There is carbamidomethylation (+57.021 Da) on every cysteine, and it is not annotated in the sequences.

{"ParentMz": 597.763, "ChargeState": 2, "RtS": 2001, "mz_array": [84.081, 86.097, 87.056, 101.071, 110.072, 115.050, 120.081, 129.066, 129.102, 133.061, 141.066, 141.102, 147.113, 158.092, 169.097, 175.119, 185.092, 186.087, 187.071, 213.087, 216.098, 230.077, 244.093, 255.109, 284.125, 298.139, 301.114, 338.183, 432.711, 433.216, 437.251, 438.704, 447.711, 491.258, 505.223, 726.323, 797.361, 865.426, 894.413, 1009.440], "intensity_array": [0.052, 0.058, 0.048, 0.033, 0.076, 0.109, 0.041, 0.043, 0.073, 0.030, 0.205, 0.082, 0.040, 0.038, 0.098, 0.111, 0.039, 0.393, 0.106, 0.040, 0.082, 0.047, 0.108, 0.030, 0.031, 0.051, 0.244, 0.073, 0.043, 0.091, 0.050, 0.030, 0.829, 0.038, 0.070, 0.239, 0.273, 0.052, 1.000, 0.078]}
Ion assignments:
a2: 87.056
internal-GA-CO: 101.071
b2: 115.050
internal-GA: 129.066
internal-PA-CO: 141.102
a3: 158.092
internal-PA: 169.097
y1: 175.119
internal-DP-CO: 185.092
b3: 186.087
internal-AD: 187.071
internal-DP: 213.087
internal-GAD: 244.093
internal-ADP: 284.125
internal-PAE: 298.139
b4: 301.114
y2: 338.183
y3: 437.251
y7-H2O++: 438.704
y7++: 447.711
y8++: 505.223
y5: 726.323
y6: 797.361
y7: 894.413
y8: 1009.440
Best hit: GGADPAECVYR
Match probability: 99%
Explained intensity: 81% | Backbone bonds with an ion: 8 of 10 | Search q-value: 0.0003 | Residues the ladder does not order: E7-C8

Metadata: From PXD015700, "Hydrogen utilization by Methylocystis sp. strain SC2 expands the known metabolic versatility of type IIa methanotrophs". Derived from Methylocystis hydrogenophila. Recorded for this sample: strain: SC2; material: cells. Digestion protease: trypsin. Analysis was carried out on Q Exactive.